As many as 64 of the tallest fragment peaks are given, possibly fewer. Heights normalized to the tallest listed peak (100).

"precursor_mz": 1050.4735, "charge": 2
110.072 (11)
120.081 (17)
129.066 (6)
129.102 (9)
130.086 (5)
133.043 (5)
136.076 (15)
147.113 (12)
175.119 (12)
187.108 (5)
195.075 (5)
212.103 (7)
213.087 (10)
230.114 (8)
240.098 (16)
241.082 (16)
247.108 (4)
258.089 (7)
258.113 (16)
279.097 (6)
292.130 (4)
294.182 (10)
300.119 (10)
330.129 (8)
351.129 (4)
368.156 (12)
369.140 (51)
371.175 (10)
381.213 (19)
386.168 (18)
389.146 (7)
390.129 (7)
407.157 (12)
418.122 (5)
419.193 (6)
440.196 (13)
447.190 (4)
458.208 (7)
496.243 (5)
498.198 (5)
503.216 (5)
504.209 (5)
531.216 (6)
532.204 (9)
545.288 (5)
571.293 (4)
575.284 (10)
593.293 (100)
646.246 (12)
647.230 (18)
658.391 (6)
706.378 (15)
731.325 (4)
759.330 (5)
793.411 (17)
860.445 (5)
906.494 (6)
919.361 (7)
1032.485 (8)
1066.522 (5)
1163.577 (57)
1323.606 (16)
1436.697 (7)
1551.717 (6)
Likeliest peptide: QEQYDLC[+57.0215]PC[+57.0215]LSLPDSFK [0.99]
Chemical formula: C91H138N22O31S2
Calculated monoisotopic mass: 2098.9340 Da
Backbone bonds with an ion: 14 of 16
Order not fixed by the main ion series: Q1-Q3
Annotated peaks:
110.072 (11) = ?
120.081 (17) = immonium F
129.066 (6) = ?
129.102 (9) = y1-H2O
130.086 (5) = y1-NH3
133.043 (5) = immonium C(cam)
136.076 (15) = immonium Y
147.113 (12) = y1
175.119 (12) = ?
187.108 (5) = ?
195.075 (5) = ?
212.103 (7) = ?
213.087 (10) = PD internal
230.114 (8) = a2
240.098 (16) = b2-H2O
241.082 (16) = b2-NH3
247.108 (4) = ?
258.089 (7) = C[+57.0215]P internal
258.113 (16) = EQ internal
279.097 (6) = YD internal
292.130 (4) = QY internal
294.182 (10) = y2
300.119 (10) = PDS internal
330.129 (8) = ?
351.129 (4) = ?
368.156 (12) = b3-H2O
369.140 (51) = b3-NH3
371.175 (10) = LC[+57.0215]P internal
381.213 (19) = y3
386.168 (18) = b3
389.146 (7) = DLC[+57.0215] internal
390.129 (7) = ?
407.157 (12) = QYD internal
418.122 (5) = C[+57.0215]PC[+57.0215] internal
419.193 (6) = ?
440.196 (13) = ?
447.190 (4) = PDSF internal
458.208 (7) = PC[+57.0215]LS internal
496.243 (5) = y4
498.198 (5) = ?
503.216 (5) = ?
504.209 (5) = ?
531.216 (6) = b4-H2O
532.204 (9) = b4-NH3
545.288 (5) = ?
571.293 (4) = PC[+57.0215]LSL internal
575.284 (10) = y5-H2O
593.293 (100) = y5
646.246 (12) = b5-H2O
647.230 (18) = b5-NH3
658.391 (6) = ?
706.378 (15) = y6
731.325 (4) = ?
759.330 (5) = b6-H2O
793.411 (17) = y7
860.445 (5) = ?
906.494 (6) = y8
919.361 (7) = b7-H2O
1032.485 (8) = ?
1066.522 (5) = y9
1163.577 (57) = y10
1323.606 (16) = y11
1436.697 (7) = y12
1551.717 (6) = y13

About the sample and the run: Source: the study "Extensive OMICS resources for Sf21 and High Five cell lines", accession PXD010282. Organisms in this study: Spodoptera frugiperda and Trichoplusia ni. The sample: strain: Sf21; material: cells; extract: tryptic peptides, high pH reversed-phase prefractionated; method: MaxQuant Andromeda peak list, HCD FTMS. Proteins were digested with trypsin. Charge deconvolution was applied to those fragments whose charge was readable.